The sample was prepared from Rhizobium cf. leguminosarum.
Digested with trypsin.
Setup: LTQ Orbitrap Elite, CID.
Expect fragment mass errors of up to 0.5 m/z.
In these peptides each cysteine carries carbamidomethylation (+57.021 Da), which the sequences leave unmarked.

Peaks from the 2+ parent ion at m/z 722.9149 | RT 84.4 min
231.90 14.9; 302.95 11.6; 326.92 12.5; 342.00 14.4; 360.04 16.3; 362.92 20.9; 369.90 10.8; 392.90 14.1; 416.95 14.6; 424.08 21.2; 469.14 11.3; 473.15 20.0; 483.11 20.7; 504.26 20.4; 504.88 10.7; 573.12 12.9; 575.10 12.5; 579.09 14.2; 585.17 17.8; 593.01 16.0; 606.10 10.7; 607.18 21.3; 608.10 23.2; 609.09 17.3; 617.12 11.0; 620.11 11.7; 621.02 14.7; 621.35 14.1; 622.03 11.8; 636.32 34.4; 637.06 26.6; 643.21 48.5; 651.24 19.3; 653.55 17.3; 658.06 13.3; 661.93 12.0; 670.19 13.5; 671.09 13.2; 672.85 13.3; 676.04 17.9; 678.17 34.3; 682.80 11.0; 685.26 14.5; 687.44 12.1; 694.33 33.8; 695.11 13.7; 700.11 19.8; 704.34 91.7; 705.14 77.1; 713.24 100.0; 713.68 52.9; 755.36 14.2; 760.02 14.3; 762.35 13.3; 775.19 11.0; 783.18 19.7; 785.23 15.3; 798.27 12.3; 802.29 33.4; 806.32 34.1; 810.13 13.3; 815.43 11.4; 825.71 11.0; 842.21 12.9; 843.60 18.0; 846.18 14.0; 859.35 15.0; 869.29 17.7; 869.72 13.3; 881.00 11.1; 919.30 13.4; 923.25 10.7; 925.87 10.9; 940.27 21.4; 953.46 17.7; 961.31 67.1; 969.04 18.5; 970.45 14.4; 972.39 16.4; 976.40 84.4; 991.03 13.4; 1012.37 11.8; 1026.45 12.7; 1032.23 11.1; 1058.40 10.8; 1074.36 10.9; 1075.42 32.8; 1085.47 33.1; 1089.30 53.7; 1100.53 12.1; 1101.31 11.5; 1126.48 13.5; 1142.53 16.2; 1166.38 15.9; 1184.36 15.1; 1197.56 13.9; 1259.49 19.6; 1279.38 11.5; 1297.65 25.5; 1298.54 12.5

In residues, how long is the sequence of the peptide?
15 residues in total.

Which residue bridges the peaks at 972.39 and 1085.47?
Between the peaks lies a gap of 113.08, matching leucine or isoleucine (L/I), for which the residue mass is 113.08.

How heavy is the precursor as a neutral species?
By the relation M = (m/z − 1.00728) × 2, M is 1443.815 Da.

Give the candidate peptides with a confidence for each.
#1 AGQIVGLYGLIGAGR - 99%

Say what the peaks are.
y2 +GR = 231.90; y3 +A = 302.95; y4 +G = 360.04; y5 +I = 473.15; y7 +GL = 643.21; y8 +Y = 806.32; y9 +L = 919.30; y10 +G = 976.40; y11 +V = 1075.42; y14 2+ +GQI = 687.44; b5 = 469.14; b8 +GLY = 802.29; b9 +G = 859.35; b10 +L = 972.39; b11 +I = 1085.47; b12 +G = 1142.53; y4-H2O or a4 = 342.00; parent-H2O 2+ = 713.68

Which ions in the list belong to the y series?
y2, y3, y4, y5, y7, y8, y9, y10, y11 and y14.

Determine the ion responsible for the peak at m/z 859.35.
The ion at m/z 859.35 is b9, corresponding to the first 9 residues (AGQIVGLYG), charge 1+.

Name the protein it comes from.
ABC transporter ATP-binding protein (A4A59_36045, A0A154ISH0, Rhizobium leguminosarum), residues 301 to 315 (other genes whose proteins hold it: 15).